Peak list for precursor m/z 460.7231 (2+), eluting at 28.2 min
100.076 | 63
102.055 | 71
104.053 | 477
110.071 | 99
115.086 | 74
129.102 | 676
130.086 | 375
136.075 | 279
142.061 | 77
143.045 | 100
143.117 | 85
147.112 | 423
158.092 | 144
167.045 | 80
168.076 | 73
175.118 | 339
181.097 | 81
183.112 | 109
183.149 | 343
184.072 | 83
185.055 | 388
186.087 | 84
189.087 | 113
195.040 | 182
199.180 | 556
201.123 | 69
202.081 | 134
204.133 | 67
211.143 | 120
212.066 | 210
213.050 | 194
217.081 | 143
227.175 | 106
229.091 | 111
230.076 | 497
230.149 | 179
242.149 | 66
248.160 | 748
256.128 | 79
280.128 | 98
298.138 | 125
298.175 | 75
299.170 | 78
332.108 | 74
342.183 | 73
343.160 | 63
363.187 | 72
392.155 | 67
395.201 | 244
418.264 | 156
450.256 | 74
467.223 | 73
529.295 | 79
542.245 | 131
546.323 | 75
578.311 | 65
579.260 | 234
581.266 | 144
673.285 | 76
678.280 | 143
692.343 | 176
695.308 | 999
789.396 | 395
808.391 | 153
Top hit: MPLSEDTK - very high
Monoisotopic mass: 919.4321 Da; Share of listed intensity explained: 37%; Backbone bonds with an ion: 6 of 7; Precursor neutral mass: 919.432 Da; Residues whose order the peaks leave open: S4-E5
Peak annotations:
| m/z | ion |
|---|---|
| 102.055 | immonium E |
| 104.053 | immonium M |
| 129.102 | y1-H2O |
| 130.086 | y1-NH3 |
| 147.112 | y1 |
| 230.149 | y2-H2O |
| 248.160 | y2 |
| 298.175 | PLS internal |
| 332.108 | SED internal |
| 342.183 | b3 |
| 363.187 | y3 |
| 395.201 | y7 2+ |
| 542.245 | PLSED internal |
| 579.260 | y5 |
| 673.285 | b6 |
| 692.343 | y6 |
| 789.396 | y7 |

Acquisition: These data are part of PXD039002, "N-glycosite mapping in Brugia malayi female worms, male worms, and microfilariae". The biological source of the sample is Brugia malayi. Sample details: material: microfilariae; time: microfilariae; treatment: PNGase F deglycosylation in 18O water; extract: total tryptic peptides (no enrichment). Digestion enzyme: trypsin. The spectra come from Q Exactive, and fragmentation was by HCD.